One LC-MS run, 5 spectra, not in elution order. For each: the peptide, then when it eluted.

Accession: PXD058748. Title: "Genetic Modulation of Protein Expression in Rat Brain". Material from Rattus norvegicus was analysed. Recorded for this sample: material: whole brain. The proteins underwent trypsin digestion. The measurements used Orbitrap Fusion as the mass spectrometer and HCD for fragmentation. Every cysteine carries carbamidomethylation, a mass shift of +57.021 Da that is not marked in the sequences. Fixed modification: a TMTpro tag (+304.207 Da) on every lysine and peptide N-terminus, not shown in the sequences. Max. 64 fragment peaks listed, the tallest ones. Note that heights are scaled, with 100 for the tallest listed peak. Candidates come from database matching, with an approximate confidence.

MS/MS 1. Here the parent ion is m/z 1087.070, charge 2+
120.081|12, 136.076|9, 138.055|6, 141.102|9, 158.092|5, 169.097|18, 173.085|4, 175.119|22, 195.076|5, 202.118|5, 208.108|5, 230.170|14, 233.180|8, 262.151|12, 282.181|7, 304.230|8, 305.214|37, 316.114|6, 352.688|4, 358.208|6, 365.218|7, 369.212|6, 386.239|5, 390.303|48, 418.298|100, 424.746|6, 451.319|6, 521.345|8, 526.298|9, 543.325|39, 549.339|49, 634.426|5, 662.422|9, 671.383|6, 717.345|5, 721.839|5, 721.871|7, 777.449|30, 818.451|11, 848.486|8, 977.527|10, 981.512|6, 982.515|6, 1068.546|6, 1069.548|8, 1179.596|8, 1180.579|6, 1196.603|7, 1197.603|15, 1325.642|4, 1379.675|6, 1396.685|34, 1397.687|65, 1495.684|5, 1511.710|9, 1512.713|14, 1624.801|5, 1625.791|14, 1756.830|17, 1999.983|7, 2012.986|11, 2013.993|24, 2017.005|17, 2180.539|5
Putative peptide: LMIDAEQSYFQPAISR (confidence 99%)
Peak annotations:
120.081|12 = imm(F), 136.076|9 = imm(Y), 138.055|6 = ?, 141.102|9 = internal PA-CO, 158.092|5 = y1-NH3, 169.097|18 = internal PA, 173.085|4 = ?, 175.119|22 = y1, 195.076|5 = ?, 202.118|5 = ?, 208.108|5 = ?, 230.170|14 = ?, 233.180|8 = ?, 262.151|12 = y2, 282.181|7 = internal PAI, 304.230|8 = ?, 305.214|37 = cleaved tag, 316.114|6 = internal DAE, 352.688|4 = ?, 358.208|6 = y3-NH3, 365.218|7 = ?, 369.212|6 = internal PAIS, 386.239|5 = ?, 390.303|48 = a1, 418.298|100 = b1, 424.746|6 = ?, 451.319|6 = ?, 521.345|8 = a2, 526.298|9 = y5-NH3, 543.325|39 = y5, 549.339|49 = b2, 634.426|5 = a3, 662.422|9 = b3, 671.383|6 = y6, 717.345|5 = ?, 721.839|5 = ?, 721.871|7 = ?, 777.449|30 = b4, 818.451|11 = y7, 848.486|8 = b5, 977.527|10 = b6, 981.512|6 = y8, 982.515|6 = y8 M+1, 1068.546|6 = y9, 1069.548|8 = y9 M+1, 1179.596|8 = ?, 1180.579|6 = ?, 1196.603|7 = y10, 1197.603|15 = ?, 1325.642|4 = y11, 1379.675|6 = ?, 1396.685|34 = y12, 1397.687|65 = ?, 1495.684|5 = ?, 1511.710|9 = y13, 1512.713|14 = y13 M+1, 1624.801|5 = y14, 1625.791|14 = ?, 1756.830|17 = ?, 1999.983|7 = ?, 2012.986|11 = ?, 2013.993|24 = ?, 2017.005|17 = ?, 2180.539|5 = ?
Recorded at 76.3 min

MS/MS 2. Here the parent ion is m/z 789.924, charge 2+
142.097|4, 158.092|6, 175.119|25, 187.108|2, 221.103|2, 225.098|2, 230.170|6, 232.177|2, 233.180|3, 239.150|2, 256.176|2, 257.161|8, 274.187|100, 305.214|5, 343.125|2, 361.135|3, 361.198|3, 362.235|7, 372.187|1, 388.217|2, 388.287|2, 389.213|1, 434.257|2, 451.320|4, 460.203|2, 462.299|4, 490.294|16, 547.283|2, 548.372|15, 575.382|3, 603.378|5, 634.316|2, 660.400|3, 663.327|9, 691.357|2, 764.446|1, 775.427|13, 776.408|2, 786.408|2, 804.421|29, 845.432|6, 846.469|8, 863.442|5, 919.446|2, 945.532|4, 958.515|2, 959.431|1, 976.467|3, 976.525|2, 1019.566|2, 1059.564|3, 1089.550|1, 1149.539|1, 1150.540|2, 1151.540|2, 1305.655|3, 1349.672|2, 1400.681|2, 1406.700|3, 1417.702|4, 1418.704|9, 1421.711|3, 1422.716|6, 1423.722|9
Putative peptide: GQLGDAVSGTDVR (confidence 99%)
Peak annotations:
142.097|4 = ?, 158.092|6 = y1-NH3, 175.119|25 = y1, 187.108|2 = internal VS, 221.103|2 = ?, 225.098|2 = ?, 230.170|6 = ?, 232.177|2 = ?, 233.180|3 = ?, 239.150|2 = ?, 256.176|2 = y2-H2O, 257.161|8 = y2-NH3, 274.187|100 = y2, 305.214|5 = cleaved tag, 343.125|2 = ?, 361.135|3 = internal SGTD, 361.198|3 = ?, 362.235|7 = b1, 372.187|1 = y3-NH3, 388.217|2 = ?, 388.287|2 = ?, 389.213|1 = y3, 434.257|2 = ?, 451.320|4 = ?, 460.203|2 = ?, 462.299|4 = a2, 490.294|16 = b2, 547.283|2 = y5, 548.372|15 = ?, 575.382|3 = a3, 603.378|5 = b3, 634.316|2 = y6, 660.400|3 = b4, 663.327|9 = ?, 691.357|2 = ?, 764.446|1 = ?, 775.427|13 = b5, 776.408|2 = ?, 786.408|2 = y8-H2O, 804.421|29 = y8, 845.432|6 = ?, 846.469|8 = b6, 863.442|5 = ?, 919.446|2 = y9, 945.532|4 = b7, 958.515|2 = ?, 959.431|1 = ?, 976.467|3 = y10, 976.525|2 = ?, 1019.566|2 = ?, 1059.564|3 = ?, 1089.550|1 = y11, 1149.539|1 = ?, 1150.540|2 = ?, 1151.540|2 = ?, 1305.655|3 = b11, 1349.672|2 = ?, 1400.681|2 = ?, 1406.700|3 = ?, 1417.702|4 = ?, 1418.704|9 = ?, 1421.711|3 = ?, 1422.716|6 = ?, 1423.722|9 = ?
Recorded at 29.5 min

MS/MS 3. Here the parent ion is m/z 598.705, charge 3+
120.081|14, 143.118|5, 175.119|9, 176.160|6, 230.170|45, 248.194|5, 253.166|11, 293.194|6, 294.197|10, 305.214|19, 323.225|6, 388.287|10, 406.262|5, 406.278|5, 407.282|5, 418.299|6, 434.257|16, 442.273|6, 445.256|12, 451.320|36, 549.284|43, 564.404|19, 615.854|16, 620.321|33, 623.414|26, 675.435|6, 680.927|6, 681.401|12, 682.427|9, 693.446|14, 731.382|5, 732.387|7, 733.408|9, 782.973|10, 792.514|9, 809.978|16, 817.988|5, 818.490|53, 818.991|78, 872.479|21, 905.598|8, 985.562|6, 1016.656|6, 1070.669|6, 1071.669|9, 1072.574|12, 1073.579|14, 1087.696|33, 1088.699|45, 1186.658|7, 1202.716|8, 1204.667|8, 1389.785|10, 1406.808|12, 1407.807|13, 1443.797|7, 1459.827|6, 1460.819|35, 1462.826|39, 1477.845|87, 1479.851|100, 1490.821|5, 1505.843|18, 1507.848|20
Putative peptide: EDALRLVELK (confidence 99%)
Peak annotations:
120.081|14 = ?, 143.118|5 = ?, 175.119|9 = ?, 176.160|6 = ?, 230.170|45 = ?, 248.194|5 = ?, 253.166|11 = ?, 293.194|6 = ?, 294.197|10 = ?, 305.214|19 = cleaved tag, 323.225|6 = ?, 388.287|10 = ?, 406.262|5 = a1, 406.278|5 = ?, 407.282|5 = ?, 418.299|6 = ?, 434.257|16 = b1, 442.273|6 = ?, 445.256|12 = b5 2+, 451.320|36 = y1, 549.284|43 = b2, 564.404|19 = y2, 615.854|16 = b8 2+, 620.321|33 = b3, 623.414|26 = y8 2+, 675.435|6 = y3-H2O, 680.927|6 = y9 2+, 681.401|12 = ?, 682.427|9 = ?, 693.446|14 = y3, 731.382|5 = ?, 732.387|7 = ?, 733.408|9 = b4, 782.973|10 = ?, 792.514|9 = y4, 809.978|16 = ?, 817.988|5 = ?, 818.490|53 = ?, 818.991|78 = ?, 872.479|21 = b5-NH3, 905.598|8 = y5, 985.562|6 = b6-NH3, 1016.656|6 = ?, 1070.669|6 = ?, 1071.669|9 = ?, 1072.574|12 = ?, 1073.579|14 = ?, 1087.696|33 = ?, 1088.699|45 = ?, 1186.658|7 = ?, 1202.716|8 = ?, 1204.667|8 = ?, 1389.785|10 = ?, 1406.808|12 = ?, 1407.807|13 = ?, 1443.797|7 = ?, 1459.827|6 = ?, 1460.819|35 = ?, 1462.826|39 = ?, 1477.845|87 = ?, 1479.851|100 = ?, 1490.821|5 = ?, 1505.843|18 = ?, 1507.848|20 = ?
Recorded at 64.7 min

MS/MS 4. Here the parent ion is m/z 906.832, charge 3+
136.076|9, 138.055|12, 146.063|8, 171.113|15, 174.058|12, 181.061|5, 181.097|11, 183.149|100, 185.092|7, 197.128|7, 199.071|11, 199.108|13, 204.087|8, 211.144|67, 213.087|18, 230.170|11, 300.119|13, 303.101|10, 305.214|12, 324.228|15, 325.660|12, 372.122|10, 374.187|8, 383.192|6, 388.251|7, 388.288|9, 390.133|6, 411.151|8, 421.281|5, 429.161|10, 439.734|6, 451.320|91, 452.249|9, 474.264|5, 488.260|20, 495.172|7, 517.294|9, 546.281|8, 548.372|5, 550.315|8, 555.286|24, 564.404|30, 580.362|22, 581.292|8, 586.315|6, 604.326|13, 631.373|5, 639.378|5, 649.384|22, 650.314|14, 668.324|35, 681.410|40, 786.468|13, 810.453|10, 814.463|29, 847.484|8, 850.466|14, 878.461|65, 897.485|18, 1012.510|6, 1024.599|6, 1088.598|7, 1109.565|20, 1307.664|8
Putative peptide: M(+15.99)ESPIPILPLPTPDSETEK (confidence 99%)
Peak annotations:
136.076|9 = ?, 138.055|12 = ?, 146.063|8 = ?, 171.113|15 = ?, 174.058|12 = ?, 181.061|5 = ?, 181.097|11 = ?, 183.149|100 = ?, 185.092|7 = ?, 197.128|7 = ?, 199.071|11 = ?, 199.108|13 = ?, 204.087|8 = ?, 211.144|67 = ?, 213.087|18 = ?, 230.170|11 = ?, 300.119|13 = internal PDS, 303.101|10 = ?, 305.214|12 = cleaved tag, 324.228|15 = internal IPI, 325.660|12 = ?, 372.122|10 = ?, 374.187|8 = ?, 383.192|6 = ?, 388.251|7 = ?, 388.288|9 = ?, 390.133|6 = ?, 411.151|8 = ?, 421.281|5 = internal PIPI, 429.161|10 = internal PDSE, 439.734|6 = ?, 451.320|91 = y1, 452.249|9 = b1, 474.264|5 = ?, 488.260|20 = ?, 495.172|7 = ?, 517.294|9 = b2-CH4SO, 546.281|8 = y7-H2O 2+, 548.372|5 = ?, 550.315|8 = ?, 555.286|24 = y7 2+, 564.404|30 = ?, 580.362|22 = y2, 581.292|8 = b2, 586.315|6 = ?, 604.326|13 = b3-CH4SO, 631.373|5 = ?, 639.378|5 = ?, 649.384|22 = ?, 650.314|14 = b3-H2O, 668.324|35 = b3, 681.410|40 = y3, 786.468|13 = ?, 810.453|10 = y4, 814.463|29 = b5-CH4SO, 847.484|8 = ?, 850.466|14 = a5, 878.461|65 = b5, 897.485|18 = y5, 1012.510|6 = y6, 1024.599|6 = b7-CH4SO, 1088.598|7 = b7, 1109.565|20 = y7, 1307.664|8 = y9
Recorded at 83.1 min

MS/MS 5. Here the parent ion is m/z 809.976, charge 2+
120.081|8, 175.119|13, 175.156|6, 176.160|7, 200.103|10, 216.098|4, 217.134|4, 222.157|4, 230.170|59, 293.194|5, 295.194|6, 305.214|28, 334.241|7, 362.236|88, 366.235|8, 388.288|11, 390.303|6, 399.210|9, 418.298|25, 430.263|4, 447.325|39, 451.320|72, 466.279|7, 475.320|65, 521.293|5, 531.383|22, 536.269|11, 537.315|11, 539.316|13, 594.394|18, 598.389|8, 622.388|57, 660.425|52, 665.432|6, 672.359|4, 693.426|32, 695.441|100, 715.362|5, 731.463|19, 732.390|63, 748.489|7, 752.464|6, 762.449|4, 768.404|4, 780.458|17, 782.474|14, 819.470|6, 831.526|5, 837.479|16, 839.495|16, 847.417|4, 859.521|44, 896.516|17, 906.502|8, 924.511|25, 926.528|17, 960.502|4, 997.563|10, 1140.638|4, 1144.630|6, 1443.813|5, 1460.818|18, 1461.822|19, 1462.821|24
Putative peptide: GIFASGSPFK (confidence 99%)
Peak annotations:
120.081|8 = imm(F), 175.119|13 = ?, 175.156|6 = ?, 176.160|7 = ?, 200.103|10 = ?, 216.098|4 = internal ASG, 217.134|4 = ?, 222.157|4 = ?, 230.170|59 = ?, 293.194|5 = ?, 295.194|6 = ?, 305.214|28 = cleaved tag, 334.241|7 = a1, 362.236|88 = b1, 366.235|8 = ?, 388.288|11 = ?, 390.303|6 = ?, 399.210|9 = ?, 418.298|25 = ?, 430.263|4 = ?, 447.325|39 = a2, 451.320|72 = y1, 466.279|7 = ?, 475.320|65 = b2, 521.293|5 = ?, 531.383|22 = ?, 536.269|11 = ?, 537.315|11 = ?, 539.316|13 = ?, 594.394|18 = a3, 598.389|8 = y2, 622.388|57 = b3, 660.425|52 = ?, 665.432|6 = a4, 672.359|4 = ?, 693.426|32 = b4, 695.441|100 = y3, 715.362|5 = ?, 731.463|19 = ?, 732.390|63 = ?, 748.489|7 = ?, 752.464|6 = a5, 762.449|4 = b5-H2O, 768.404|4 = ?, 780.458|17 = b5, 782.474|14 = y4, 819.470|6 = b6-H2O, 831.526|5 = ?, 837.479|16 = b6, 839.495|16 = y5, 847.417|4 = ?, 859.521|44 = ?, 896.516|17 = a7, 906.502|8 = b7-H2O, 924.511|25 = b7, 926.528|17 = y6, 960.502|4 = ?, 997.563|10 = y7, 1140.638|4 = ?, 1144.630|6 = y8, 1443.813|5 = ?, 1460.818|18 = ?, 1461.822|19 = ?, 1462.821|24 = ?
Recorded at 64.9 min